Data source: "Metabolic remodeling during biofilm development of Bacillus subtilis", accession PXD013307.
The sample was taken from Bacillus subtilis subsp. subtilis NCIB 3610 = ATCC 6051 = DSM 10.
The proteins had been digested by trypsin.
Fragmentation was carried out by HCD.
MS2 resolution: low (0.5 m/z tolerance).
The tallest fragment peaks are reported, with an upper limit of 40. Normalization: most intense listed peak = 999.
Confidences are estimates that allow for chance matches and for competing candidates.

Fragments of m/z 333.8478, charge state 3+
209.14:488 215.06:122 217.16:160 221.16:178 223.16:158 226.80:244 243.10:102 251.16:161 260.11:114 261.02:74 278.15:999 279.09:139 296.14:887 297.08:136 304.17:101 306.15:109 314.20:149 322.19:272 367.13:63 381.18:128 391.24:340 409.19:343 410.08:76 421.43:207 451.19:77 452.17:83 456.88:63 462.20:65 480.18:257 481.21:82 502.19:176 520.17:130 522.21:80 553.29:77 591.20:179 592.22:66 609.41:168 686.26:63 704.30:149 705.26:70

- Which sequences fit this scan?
  SAHIAELMK [0.99]

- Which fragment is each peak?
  {"278.15": "y(2)", "296.14": "b(3) or y(5)^2", "409.19": "b(4)", "391.24": "y(3)", "480.18": "b(5)", "421.43": "y(7)^2", "591.20": "y(5)", "609.41": "b(6)", "704.30": "y(6)", "520.17": "y(4)", "260.11": "y(2)-18", "481.21": "b(5) isotope", "410.08": "b(4) isotope", "705.26": "y(6) isotope", "592.22": "y(5) isotope", "462.20": "b(5)-18", "456.88": "y(8)^2"}

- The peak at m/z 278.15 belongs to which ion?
  That peak, m/z 278.15, is y(2): the last 2 residues (MK), charge 1+.